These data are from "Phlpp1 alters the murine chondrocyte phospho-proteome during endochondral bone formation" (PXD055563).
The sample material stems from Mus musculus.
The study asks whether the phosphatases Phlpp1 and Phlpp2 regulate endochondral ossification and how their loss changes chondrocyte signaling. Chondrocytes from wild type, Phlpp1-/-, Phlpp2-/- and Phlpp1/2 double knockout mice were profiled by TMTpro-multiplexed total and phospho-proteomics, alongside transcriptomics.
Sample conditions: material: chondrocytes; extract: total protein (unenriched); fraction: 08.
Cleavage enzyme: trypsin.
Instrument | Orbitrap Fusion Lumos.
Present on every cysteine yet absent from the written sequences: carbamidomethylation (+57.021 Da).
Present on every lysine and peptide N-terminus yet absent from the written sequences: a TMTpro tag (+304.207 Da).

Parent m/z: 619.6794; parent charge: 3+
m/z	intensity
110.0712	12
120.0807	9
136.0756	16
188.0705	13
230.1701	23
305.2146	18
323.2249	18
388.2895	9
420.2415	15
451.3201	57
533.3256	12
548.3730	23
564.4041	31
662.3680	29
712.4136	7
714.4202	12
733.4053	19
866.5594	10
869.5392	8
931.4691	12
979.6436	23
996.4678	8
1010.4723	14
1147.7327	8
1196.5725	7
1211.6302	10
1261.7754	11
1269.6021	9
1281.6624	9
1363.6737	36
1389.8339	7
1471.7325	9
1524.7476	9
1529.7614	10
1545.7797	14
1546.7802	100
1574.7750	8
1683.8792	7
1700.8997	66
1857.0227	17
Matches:
#1 GEGPEVDVSLPK with a sodium ion in place of a proton (+21.982 Da) (unlocalised) (40%)
#2 DIEAM(ox)DPSILK selected as M+1 (20%)
More than one peptide fits the precursor and some of the fragments.
Measured neutral mass: 1856.016 Da
Interpreted peaks for the leading candidate: y1 at 451.3201, y2 at 548.3730, b7 at 1010.4723, b9 at 1196.5725, y7-H2O²⁺ at 533.3256, parent at 1857.0227, intact tag at 305.2146